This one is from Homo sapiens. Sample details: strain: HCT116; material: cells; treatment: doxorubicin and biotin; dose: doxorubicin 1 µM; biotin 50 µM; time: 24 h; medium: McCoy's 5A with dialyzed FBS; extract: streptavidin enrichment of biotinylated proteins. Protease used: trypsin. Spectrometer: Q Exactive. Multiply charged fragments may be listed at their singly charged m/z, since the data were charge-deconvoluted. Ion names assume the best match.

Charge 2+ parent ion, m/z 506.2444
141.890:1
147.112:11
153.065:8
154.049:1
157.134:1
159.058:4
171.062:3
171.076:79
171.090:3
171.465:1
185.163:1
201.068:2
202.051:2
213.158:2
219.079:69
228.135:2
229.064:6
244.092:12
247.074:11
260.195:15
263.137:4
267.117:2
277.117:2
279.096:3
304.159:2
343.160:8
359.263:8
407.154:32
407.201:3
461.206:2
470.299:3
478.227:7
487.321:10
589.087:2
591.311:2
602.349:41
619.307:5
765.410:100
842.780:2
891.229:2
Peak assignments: 147.112 -> y1; 260.195 -> y2; 359.263 -> y3; 487.321 -> y4; 602.349 -> y5; 765.410 -> y6; 247.074 -> b2; 470.299 -> y4-NH3; 229.064 -> b2-H2O; 219.079 -> a2; 185.163 -> internal-VL-CO; 213.158 -> internal-VL; 228.135 -> internal-QV; 244.092 -> internal-DQ; 279.096 -> internal-YD; 343.160 -> internal-DQV; 407.154 -> internal-YDQ
Proposed peptide: DMYDQVLK (confident)
Precursor error: -0.0 ppm; Matched intensity: 71%; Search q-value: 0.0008